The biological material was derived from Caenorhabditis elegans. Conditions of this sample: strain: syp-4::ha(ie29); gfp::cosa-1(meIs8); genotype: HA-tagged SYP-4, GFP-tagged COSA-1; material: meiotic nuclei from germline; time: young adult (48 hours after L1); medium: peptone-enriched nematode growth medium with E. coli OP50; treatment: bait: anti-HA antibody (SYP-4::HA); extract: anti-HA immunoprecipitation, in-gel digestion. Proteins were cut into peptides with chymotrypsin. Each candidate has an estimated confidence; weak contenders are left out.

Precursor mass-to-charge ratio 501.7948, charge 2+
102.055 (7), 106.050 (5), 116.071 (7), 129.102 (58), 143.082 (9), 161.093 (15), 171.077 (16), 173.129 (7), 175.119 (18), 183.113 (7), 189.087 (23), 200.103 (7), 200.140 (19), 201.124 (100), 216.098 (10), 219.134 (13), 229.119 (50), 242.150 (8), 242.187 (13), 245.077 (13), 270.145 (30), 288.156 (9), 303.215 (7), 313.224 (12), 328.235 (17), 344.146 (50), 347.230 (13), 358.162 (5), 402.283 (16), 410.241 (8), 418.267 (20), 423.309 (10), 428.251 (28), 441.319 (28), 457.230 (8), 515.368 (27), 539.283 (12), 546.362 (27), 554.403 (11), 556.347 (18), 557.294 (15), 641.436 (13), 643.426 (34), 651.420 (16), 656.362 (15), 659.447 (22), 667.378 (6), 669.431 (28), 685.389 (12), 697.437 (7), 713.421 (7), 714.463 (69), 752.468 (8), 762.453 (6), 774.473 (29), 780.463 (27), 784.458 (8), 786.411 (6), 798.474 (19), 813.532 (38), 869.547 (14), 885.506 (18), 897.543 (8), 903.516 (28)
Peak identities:
106.05	y1 +S
219.13	y2 +I
347.23	y3 +K
418.27	y4 +A
546.36	y5 +K
659.45	y6 +L
774.47	y7 +D
903.52	y8 +E
229.12	b2 +VE
344.15	b3 +D
457.23	b4 +L
656.36	b6 +KA
784.46	b7 +K
897.54	b8 +I
641.44	y6-H2O
885.51	y8-H2O
201.12	a2
869.55	a8
313.22	internal LKA
328.24	internal KAK
358.16	internal EDL
428.25	internal DLKA
441.32	internal LKAK
102.06	immonium E
Best hit: VEDLKAKIS 99%
PTMs: none | Molecular formula: C44H79N11O15 | Theoretical neutral mass: 1001.5757 Da | Mass error: -0.7 ppm | Explained intensity: 44% | From protein: Probable methylcrotonoyl-CoA carboxylase beta chain, mitochondrial (mccc-2, P34385) | Protein positions: 98-106 | Precursor neutral mass: 1001.575 Da